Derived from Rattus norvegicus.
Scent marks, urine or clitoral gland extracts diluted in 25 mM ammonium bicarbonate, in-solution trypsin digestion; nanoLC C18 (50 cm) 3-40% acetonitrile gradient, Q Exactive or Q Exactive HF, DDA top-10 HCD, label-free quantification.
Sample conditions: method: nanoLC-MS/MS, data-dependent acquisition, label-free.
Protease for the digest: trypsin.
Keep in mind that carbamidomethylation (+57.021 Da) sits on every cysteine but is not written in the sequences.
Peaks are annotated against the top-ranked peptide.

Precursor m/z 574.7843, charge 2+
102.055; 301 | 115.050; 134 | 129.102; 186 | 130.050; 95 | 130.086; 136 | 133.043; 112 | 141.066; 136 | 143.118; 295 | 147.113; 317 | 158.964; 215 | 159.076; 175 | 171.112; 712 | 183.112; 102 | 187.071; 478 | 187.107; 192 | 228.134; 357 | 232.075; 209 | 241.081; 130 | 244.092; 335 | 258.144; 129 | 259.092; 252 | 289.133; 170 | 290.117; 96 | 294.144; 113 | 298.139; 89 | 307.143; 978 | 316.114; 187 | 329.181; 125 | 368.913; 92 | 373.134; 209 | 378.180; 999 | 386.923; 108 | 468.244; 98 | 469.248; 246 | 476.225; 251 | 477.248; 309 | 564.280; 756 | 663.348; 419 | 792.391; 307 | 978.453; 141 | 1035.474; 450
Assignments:
  147.113 y1 +K
  307.143 y2 +C
  378.180 y3 +A
  477.248 y4 +V
  564.280 y5 +S
  663.348 y6 +V
  792.391 y7 +E
  978.453 y9 +GE
  1035.474 y10 +G
  171.112 b2 +LG
  228.134 b3 +G
  129.102 y1-H2O
  130.086 y1-NH3
  289.133 y2-H2O
  290.117 y2-NH3
  143.118 a2
  115.050 internal GG
  159.076 internal GE-CO
  187.071 internal GE
  187.107 internal VS
  232.075 internal AC
  241.081 internal EE-H2O
  244.092 internal GGE
  258.144 internal SVA
  259.092 internal EE
  316.114 internal GEE
  373.134 internal GGEE
  102.055 imm(E)
  133.043 imm(C(cam))
Proposed sequence: LGGEEVSVACK
Match confidence: 99%
Formula: C47H81N13O18S; Precursor mass error: -0.2 ppm; Backbone bonds with an ion: 10 of 10; From protein: Alpha-2-HS-glycoprotein (Ahsg, P24090); Species: Rattus norvegicus; Measured neutral mass: 1147.554 Da